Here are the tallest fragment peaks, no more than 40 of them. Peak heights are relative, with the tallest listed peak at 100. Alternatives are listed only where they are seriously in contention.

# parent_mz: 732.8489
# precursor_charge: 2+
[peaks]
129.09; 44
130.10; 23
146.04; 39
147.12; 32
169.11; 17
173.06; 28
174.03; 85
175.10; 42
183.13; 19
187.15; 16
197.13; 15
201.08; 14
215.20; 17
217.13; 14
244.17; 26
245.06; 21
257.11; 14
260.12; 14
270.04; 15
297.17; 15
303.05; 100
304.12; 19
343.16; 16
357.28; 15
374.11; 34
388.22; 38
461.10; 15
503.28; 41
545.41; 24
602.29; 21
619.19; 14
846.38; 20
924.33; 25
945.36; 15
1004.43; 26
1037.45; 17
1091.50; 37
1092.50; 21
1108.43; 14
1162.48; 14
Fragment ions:
| m/z | ion |
|---|---|
| 260.12 | y2 |
| 388.22 | y3 |
| 503.28 | y4 |
| 602.29 | y5 |
| 846.38 | y7 |
| 1004.43 | y9 |
| 1091.50 | y10 |
| 1162.48 | y11 |
| 174.03 | b1 |
| 303.05 | b2 |
| 374.11 | b3 |
| 461.10 | b4 |
| 619.19 | b6 |
| 129.09 | y1-H2O |
| 357.28 | y6-H2O^2+ |
| 146.04 | a1 |
| 1092.50 | y10 isotope |
Top hit: [Acetyl]-MEASGTDEVDKLK, probability 99%
Formula: C60H101N15O25S
Error: +1.3 ppm
Explained intensity: 56%
Bonds covered: 9 of 12
Protein: Cysteine protease ATG4C (Atg4c, Q811C2)
Protein positions: 1-13
Neutral mass: 1463.683 Da
Residues whose order the peaks leave open: G5-T6, D7-E8, L12-K13

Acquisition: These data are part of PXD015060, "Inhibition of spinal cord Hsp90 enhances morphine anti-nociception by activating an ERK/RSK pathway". In terms of species, the sample is from Mus musculus. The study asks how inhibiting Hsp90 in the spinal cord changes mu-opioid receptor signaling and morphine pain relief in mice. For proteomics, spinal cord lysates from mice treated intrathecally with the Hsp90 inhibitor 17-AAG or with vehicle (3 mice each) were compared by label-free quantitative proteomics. MS instrument: Orbitrap Fusion Lumos. Fragment tolerance: 0.5 m/z.